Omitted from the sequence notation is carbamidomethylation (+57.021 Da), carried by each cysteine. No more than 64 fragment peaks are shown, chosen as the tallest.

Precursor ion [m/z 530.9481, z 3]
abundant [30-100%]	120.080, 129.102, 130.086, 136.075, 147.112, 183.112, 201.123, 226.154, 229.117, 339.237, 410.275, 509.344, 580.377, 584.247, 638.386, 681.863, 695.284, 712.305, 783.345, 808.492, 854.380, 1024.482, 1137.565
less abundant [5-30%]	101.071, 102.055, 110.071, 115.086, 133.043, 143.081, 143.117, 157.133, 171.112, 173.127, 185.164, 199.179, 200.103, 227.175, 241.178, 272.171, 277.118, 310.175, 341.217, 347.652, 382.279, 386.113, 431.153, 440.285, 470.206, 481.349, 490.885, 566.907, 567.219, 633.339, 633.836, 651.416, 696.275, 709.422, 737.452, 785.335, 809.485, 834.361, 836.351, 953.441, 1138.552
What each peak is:
m/z 147.112: y1 +K
m/z 310.175: y2 +Y
m/z 470.206: y3 +C
m/z 584.247: y4 +N
m/z 712.305: y5 +Q
m/z 783.345: y6 +A
m/z 854.380: y7 +A
m/z 953.441: y8 +V
m/z 1024.482: y9 +A
m/z 1137.565: y10 +I
m/z 633.339: y11^2 +K
m/z 681.863: y12^2 +P
m/z 229.117: b2 +LD
m/z 638.386: b6
m/z 737.452: b7 +V
m/z 808.492: b8 +A
m/z 129.102: y1-H2O
m/z 130.086: y1-NH3
m/z 567.219: y4-NH3
m/z 695.284: y5-NH3
m/z 201.123: a2
m/z 115.086: internal AA-CO
m/z 143.081: internal AA
m/z 143.117: internal AV-CO
m/z 171.112: internal AV
m/z 200.103: internal AQ
m/z 226.154: internal PK
m/z 339.237: internal PKI
m/z 410.275: internal PKIA
m/z 509.344: internal PKIAV
m/z 580.377: internal PKIAVA
m/z 101.071: imm(Q)
m/z 133.043: imm(C(cam))
m/z 136.075: imm(Y)
Shortlist:
1. LDPKIAVAAQNCYK, probability 99%
Mods: only the fixed ones; Chemical formula: C70H115N19O21S; Calculated monoisotopic mass: 1589.8236 Da; Intensity explained: 75%; Backbone bonds with an ion: 12 of 13; Source protein: Triosephosphate isomerase (TPI1, P60174); Residues: 56-69; Measured neutral mass: 1589.822 Da; Order not shown by the fragments: L1-D2

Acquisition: The sample comes from Homo sapiens. Conditions of this sample: material: colorectal tissue, microdissected cells (FFPE); clinical group: normal mucosa. Peptides were produced with trypsin as the protease. How were the ions fragmented? By HCD.